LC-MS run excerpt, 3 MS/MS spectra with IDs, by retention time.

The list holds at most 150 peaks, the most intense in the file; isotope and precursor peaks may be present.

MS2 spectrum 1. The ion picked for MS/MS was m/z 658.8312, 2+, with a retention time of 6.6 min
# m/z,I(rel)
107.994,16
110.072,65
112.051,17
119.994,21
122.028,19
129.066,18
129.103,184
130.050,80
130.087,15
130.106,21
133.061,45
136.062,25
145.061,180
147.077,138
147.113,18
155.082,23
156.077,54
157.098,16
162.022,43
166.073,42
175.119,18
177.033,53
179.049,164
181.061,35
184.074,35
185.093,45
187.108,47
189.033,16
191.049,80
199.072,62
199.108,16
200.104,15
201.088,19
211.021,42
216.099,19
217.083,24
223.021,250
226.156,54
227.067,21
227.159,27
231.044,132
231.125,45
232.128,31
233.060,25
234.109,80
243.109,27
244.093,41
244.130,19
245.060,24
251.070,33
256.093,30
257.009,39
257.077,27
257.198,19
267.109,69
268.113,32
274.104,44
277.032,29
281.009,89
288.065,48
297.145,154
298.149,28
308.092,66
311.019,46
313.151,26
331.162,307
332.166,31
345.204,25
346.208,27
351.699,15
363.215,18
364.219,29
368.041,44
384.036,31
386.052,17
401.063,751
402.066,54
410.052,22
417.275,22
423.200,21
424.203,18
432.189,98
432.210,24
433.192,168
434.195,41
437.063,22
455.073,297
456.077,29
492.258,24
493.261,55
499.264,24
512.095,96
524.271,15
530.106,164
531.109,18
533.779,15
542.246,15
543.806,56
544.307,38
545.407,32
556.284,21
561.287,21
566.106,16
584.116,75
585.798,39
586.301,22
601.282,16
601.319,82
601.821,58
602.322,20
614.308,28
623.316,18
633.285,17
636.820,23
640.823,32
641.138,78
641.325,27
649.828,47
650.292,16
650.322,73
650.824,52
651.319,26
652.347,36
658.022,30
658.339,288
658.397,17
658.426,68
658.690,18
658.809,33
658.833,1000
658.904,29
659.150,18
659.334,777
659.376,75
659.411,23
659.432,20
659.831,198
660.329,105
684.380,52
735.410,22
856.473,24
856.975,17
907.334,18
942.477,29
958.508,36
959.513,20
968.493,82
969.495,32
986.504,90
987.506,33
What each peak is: 147.077 is y1 +Q; 234.109 is y2 +S; 331.162 is y3 +P; 432.210 is y4 +T; 633.285 is y7 +GGS; 601.319 is y12++; 499.264 is b4; 556.284 is b5 +G; 684.380 is b6 +K; 986.504 is b10; 585.798 is b12++ +PS; 129.066 is y1-H2O; 130.050 is y1-NH3; 216.099 is y2-H2O; 217.083 is y2-NH3; 313.151 is y3-H2O; 968.493 is b10-H2O; 958.508 is a10; 649.828 is p-H2O++; 650.322 is p-NH3++; 658.833 is p++; 332.166 is y3 iso1; 586.301 is b12++ iso1; 601.821 is y12++ iso1; 602.322 is y12++ iso2; 650.824 is p-NH3++ iso1; 659.334 is p++ iso1; 959.513 is a10 iso1; 969.495 is b10-H2O iso1; 987.506 is b10 iso1
Likeliest peptide: DRNLGKGGSTPSQ
Certainty: 99%
Lower-ranked matches: none
Cleavages seen: 8 of 12
Species: Mus musculus

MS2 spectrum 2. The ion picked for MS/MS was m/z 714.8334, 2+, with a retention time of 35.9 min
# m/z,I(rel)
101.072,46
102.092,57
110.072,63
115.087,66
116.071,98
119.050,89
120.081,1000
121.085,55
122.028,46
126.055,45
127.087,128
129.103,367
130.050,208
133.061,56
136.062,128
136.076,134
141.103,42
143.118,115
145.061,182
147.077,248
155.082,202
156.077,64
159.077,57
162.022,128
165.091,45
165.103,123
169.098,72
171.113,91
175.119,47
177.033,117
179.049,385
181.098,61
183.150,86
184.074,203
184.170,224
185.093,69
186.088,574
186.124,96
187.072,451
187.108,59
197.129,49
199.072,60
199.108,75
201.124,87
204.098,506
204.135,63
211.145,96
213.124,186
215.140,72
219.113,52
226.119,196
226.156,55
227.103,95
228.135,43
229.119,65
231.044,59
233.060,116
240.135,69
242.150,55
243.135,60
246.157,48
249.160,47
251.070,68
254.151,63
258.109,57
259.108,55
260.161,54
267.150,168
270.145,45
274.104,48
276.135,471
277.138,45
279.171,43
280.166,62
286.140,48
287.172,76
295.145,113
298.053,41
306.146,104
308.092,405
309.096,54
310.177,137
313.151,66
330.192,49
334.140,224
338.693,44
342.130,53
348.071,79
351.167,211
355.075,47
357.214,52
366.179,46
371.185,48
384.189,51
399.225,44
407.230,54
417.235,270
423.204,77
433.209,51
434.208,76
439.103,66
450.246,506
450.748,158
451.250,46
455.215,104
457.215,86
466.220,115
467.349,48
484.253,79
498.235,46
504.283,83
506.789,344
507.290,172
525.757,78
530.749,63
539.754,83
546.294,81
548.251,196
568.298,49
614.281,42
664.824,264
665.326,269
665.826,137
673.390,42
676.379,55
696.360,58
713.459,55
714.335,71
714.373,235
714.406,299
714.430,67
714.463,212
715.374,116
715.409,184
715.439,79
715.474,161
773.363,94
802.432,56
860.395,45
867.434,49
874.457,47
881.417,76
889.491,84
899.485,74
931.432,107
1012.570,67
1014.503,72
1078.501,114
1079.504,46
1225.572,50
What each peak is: 204.098 is y2 +QG; 351.167 is y3 +F; 498.235 is y4 +F; 881.417 is y8; 159.077 is b2 +TG; 287.172 is b3 +K; 434.208 is b4 +M(+15.99); 548.251 is b5 +N; 773.363 is b7 +PQ; 860.395 is b8 +S; 931.432 is b9 +A; 466.220 is b9++; 1078.501 is b10 +F; 539.754 is b10++; 1225.572 is b11 +F; 186.088 is y2-H2O; 187.072 is y2-NH3; 334.140 is y3-NH3; 270.145 is b3-NH3; 484.253 is b5-CH4SO; 867.434 is b9-CH4SO; 457.215 is b9-H2O++; 1014.503 is b10-CH4SO; 530.749 is b10-H2O++; 306.146 is internal-SAF; 313.151 is internal-PQS; 366.179 is internal-AFF; 384.189 is internal-PQSA; 423.204 is internal-FFQ; 101.072 is imm. Q; 120.081 is imm. F; 121.085 is imm. F iso1; 1079.504 is b10 iso1
Likeliest peptide: TGKM(+15.99)NPQSAFFQG
Certainty: 99%
Lower-ranked matches: none
Cleavages seen: 9 of 12
Species: Mus musculus

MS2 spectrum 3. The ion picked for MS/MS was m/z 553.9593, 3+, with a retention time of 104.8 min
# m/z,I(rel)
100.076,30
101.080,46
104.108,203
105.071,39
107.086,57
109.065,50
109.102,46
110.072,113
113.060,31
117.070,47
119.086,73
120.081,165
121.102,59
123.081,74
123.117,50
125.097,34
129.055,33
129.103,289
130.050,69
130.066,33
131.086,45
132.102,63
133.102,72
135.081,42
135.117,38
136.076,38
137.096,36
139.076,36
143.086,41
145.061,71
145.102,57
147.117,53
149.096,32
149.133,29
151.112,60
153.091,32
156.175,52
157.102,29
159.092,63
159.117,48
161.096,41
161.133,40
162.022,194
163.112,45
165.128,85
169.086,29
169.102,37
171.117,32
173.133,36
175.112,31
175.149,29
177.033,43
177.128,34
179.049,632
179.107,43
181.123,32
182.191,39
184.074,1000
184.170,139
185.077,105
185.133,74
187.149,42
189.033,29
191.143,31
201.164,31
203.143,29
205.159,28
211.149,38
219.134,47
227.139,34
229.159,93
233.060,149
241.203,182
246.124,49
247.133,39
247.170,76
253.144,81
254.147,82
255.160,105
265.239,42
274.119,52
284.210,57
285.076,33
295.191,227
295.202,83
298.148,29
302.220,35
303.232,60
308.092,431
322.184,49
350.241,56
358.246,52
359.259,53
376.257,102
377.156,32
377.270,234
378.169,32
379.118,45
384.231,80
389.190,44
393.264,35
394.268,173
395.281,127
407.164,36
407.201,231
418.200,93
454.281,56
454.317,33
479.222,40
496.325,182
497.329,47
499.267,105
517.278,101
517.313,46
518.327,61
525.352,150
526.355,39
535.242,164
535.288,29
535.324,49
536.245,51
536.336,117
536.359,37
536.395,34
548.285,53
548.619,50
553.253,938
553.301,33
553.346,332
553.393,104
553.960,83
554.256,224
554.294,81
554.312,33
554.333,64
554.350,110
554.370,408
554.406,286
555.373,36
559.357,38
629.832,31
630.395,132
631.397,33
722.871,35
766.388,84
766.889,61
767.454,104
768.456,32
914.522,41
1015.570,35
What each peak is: 132.102 is y1 +L; 219.134 is y2 +S; 559.357 is y5 +RLA; 630.395 is y6 +A; 767.454 is y7 +H; 384.231 is y7++; 914.522 is y8 +F; 1015.570 is y9 +T; 629.832 is y11++ +NE; 722.871 is y12++ +W; 766.388 is y13++ +S; 548.285 is p-NH3+++; 553.960 is p+++; 110.072 is imm. H; 120.081 is imm. F; 159.092 is imm. W; 548.619 is p-NH3+++ iso1; 554.294 is p+++ iso1; 631.397 is y6 iso1; 766.889 is y13++ iso1; 768.456 is y7 iso1
Likeliest peptide: KSWNETFHARLASL
Certainty: 90%
Lower-ranked matches: none
Cleavages seen: 10 of 13
Species: Mus musculus

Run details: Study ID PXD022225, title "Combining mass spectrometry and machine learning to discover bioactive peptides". In terms of species, the sample is from Mus musculus. Peptidome map of seven metabolically active mouse tissues (liver, muscle, ileum, brain, pancreas, epididymal and subcutaneous fat) from four diabetes-research mouse groups: leptin receptor-deficient db/db versus db/+ on C57BL/KS, and C57BL/6J on low-fat versus high-fat diet, with 12 animals per group. The data were used to train a machine learning model that ranks candidate bioactive peptides, some of which were then tested for function. Sample details: material: liver; strain: C57BL/KS; genotype: Lepr db/+; health: lean control; time: age 15 weeks. Enzyme: none (no digestion step). For these spectra the fragmentation method was HCD.